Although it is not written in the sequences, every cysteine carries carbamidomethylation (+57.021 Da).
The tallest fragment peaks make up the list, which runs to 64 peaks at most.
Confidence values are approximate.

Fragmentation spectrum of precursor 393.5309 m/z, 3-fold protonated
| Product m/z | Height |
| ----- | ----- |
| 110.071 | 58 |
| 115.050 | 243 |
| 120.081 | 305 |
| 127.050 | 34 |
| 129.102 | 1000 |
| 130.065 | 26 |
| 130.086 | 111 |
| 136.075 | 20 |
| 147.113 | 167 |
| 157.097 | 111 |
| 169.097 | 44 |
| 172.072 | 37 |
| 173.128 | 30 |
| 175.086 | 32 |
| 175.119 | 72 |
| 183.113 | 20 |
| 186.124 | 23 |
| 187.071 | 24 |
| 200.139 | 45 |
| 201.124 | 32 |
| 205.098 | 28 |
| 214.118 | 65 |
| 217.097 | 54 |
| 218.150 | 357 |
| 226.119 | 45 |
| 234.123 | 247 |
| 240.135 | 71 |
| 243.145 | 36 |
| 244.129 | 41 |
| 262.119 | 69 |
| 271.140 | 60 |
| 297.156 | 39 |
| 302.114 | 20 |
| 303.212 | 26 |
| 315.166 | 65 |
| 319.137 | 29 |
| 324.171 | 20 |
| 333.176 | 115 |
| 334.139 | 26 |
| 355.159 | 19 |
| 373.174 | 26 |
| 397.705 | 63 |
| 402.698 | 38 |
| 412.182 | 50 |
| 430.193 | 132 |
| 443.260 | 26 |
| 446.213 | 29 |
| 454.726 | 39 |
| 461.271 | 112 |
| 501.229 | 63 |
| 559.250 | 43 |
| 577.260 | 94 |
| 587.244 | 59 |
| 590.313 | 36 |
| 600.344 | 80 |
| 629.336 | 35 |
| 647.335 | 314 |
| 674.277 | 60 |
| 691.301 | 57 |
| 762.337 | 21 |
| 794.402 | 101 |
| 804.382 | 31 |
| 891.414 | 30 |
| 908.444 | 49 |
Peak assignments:
* 115.050 = b2
* 120.081 = immonium F
* 129.102 = y1-18
* 130.086 = y1-17
* 147.113 = y1
* 157.097 = internal GV
* 172.072 = b3
* 186.124 = internal VN-28
* 187.071 = internal GE
* 200.139 = y2-18
* 201.124 = y2-17
* 205.098 = internal FG
* 214.118 = internal VN
* 218.150 = y2
* 234.123 = internal NF-28
* 243.145 = a4
* 244.129 = internal KD
* 262.119 = internal NF
* 271.140 = b4
* 315.166 = y3-18
* 319.137 = internal NFG
* 324.171 = y6^2
* 333.176 = y3
* 334.139 = internal FGE
* 355.159 = internal EKD-18
* 373.174 = internal EKD
* 397.705 = y7^2
* 430.193 = internal GEKD
* 443.260 = y4-18
* 446.213 = y8-17^2
* 454.726 = y8^2
* 461.271 = y4
* 590.313 = y5
* 647.335 = y6
* 794.402 = y7
* 891.414 = y8-17
* 908.444 = y8
Assignment: GGGVNFGEKDAK [99%]
Modified residues: none; Elemental formula: C50H79N15O18; Calculated mass: 1177.5728 Da; Bonds covered: 10 of 11; Precursor neutral mass: 1177.571 Da; Residues whose order the peaks leave open: none

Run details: Fragmentation type: HCD. No biological sample was used; the peptides were synthesised.